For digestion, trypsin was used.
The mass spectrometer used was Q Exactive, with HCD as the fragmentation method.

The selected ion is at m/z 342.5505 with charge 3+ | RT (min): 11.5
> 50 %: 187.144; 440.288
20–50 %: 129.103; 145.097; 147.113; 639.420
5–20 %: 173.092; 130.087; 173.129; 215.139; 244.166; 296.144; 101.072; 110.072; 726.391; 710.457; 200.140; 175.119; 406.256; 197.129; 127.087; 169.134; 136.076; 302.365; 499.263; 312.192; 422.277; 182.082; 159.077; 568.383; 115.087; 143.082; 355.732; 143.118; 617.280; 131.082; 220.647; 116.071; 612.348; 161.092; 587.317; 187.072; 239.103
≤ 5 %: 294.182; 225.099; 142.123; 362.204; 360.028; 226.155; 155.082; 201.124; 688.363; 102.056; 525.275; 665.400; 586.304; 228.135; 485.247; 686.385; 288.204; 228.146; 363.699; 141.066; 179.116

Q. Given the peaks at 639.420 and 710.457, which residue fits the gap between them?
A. Taking the difference yields 71.037, in agreement with alanine (A), residue mass 71.037.

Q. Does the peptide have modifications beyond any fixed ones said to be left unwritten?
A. None to report.

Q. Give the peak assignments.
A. 147.113 [y1]; 440.288 [y4]; 220.647 [y4²⁺]; 568.383 [y5]; 639.420 [y6]; 710.457 [y7]; 355.732 [y7²⁺]; 406.256 [y8²⁺]; 215.139 [b2]; 129.103 [y1-H2O]; 130.087 [y1-NH3]; 422.277 [y4-H2O]; 197.129 [b2-H2O]; 665.400 [b7-H2O]; 187.144 [a2]; 115.087 [int(AA-CO)]; 143.082 [int(AA)]; 145.097 [int(TA-CO)]; 155.082 [int(TA-H2O)]; 173.092 [int(TA)]; 200.140 [int(AK)]; 226.155 [int(KP)]; 294.182 [int(PPV)]

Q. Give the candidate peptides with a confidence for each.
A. TLTAAKPPVK
Match confidence: 98%

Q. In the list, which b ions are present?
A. b2.

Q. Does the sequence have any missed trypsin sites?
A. No missed cleavages.